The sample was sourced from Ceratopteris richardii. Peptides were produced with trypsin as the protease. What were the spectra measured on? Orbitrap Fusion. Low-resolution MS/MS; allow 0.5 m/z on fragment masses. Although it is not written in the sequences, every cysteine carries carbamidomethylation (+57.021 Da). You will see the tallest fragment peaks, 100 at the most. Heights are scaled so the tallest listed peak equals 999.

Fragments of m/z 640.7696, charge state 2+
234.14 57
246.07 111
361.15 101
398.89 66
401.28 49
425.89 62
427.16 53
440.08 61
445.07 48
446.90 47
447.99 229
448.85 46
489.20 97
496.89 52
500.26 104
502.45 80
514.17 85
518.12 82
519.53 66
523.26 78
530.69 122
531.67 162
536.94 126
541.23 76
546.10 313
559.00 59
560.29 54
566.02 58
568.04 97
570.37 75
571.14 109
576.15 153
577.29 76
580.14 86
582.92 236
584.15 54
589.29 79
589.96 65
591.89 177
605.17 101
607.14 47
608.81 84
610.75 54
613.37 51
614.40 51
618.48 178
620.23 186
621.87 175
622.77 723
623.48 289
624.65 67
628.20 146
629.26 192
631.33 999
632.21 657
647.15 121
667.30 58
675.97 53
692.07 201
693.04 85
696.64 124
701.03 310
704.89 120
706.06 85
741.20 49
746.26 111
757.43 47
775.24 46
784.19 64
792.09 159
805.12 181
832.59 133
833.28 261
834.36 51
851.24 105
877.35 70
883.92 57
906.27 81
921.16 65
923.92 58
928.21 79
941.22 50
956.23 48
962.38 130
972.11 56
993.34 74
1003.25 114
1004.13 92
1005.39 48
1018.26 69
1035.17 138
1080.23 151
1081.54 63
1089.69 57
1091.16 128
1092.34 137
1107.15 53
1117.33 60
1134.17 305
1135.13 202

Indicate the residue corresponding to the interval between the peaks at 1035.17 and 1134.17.
The interval measures 99.00 and matches valine (V), residue mass 99.07.

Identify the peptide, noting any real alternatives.
[Acetyl]-M[Oxidation]EEGEASQDVK (secure, 99%)

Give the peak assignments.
[(246.07, "y2+"), (361.15, "y3+"), (447.99, "b3+"), (448.85, "b3+ isotope"), (489.20, "y4+"), (546.10, "y10++"), (576.15, "y5+"), (577.29, "y5+ isotope"), (631.33, "prec-H2O++"), (647.15, "y6+"), (792.09, "b7+"), (833.28, "y8+"), (834.36, "y8+ isotope"), (962.38, "y9+"), (1018.26, "b9-NH3+"), (1035.17, "b9+"), (1117.33, "b10-NH3+"), (1134.17, "b10+"), (1135.13, "b10+ isotope")]

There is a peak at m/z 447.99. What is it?
At m/z 447.99: b3+, corresponding to the first 3 residues (MEE), charge 1+.